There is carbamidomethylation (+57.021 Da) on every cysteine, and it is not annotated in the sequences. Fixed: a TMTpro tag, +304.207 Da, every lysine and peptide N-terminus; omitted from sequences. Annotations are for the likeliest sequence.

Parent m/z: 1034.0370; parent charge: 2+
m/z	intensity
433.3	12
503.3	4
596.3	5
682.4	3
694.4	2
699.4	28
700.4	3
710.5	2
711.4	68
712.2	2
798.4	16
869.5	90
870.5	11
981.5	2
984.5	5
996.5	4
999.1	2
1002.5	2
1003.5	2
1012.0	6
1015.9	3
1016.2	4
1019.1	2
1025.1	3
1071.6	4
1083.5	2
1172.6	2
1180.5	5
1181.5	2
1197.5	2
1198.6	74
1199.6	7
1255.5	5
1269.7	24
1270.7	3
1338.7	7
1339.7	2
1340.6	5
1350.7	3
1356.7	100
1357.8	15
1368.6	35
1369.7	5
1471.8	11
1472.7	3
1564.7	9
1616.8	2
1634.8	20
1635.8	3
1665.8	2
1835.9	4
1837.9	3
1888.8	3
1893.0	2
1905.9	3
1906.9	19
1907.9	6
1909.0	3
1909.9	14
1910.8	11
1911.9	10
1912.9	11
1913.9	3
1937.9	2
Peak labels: y5+ (503.3); y7+ +PV (699.4); y9+ +GL (869.5); y10+ +D (984.5); y11+ +S (1071.6); y12+ +T (1172.6); y13+ +P (1269.7); y14+ +S (1356.7); y15+ +D (1471.8); y16+ +Y (1634.8); b1+ +Q (433.3); b2+ +Y (596.3); b3+ +D (711.4); b4+ +S (798.4); b6+ +PT (996.5); b7+ +S (1083.5); b8+ +D (1198.6); b9+ +G (1255.5); b10+ +L (1368.6); b12+ +PV (1564.7); b13+ +T (1665.8); b15+ +GI (1835.9); b16+ +G (1893.0); y7-NH3+ (682.4); y14-H2O+ (1338.7); y16-H2O+ (1616.8); b3-NH3+ (694.4); b8-H2O+ (1180.5); b10-H2O+ (1350.7); a10+ (1340.6); prec-H2O++ (1025.1); y7+ 13C (700.4); b3+ 13C (712.2); y9+ 13C (870.5); b8+ 13C (1199.6); y13+ 13C (1270.7); y14+ 13C (1357.8); b10+ 13C (1369.7); y15+ 13C (1472.7); y16+ 13C (1635.8)
Sequences that fit:
- QYDSPTSDGLPVTGIGR: 99%
Modified residues: only the fixed ones; Cleavages seen: 14 of 16; Protein match: Neutral metalloproteinase (KY5_5586c, A0A291QGJ2); Residues: 481-497; Organism: Streptomyces formicae; Neutral mass: 2066.059 Da; Cleavage: one end was not made by the enzyme; Stretches of unproven order: P11-V12, G14-I15

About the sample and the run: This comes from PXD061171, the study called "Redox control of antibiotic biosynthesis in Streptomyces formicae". Material from Streptomyces formicae was analysed. Sample details: material: whole-cell biomass; medium: SFM agar; time: 5 days growth. Digestion protease: trypsin. Acquisition: CID on Orbitrap Eclipse. MS2 resolution: low (0.5 m/z tolerance).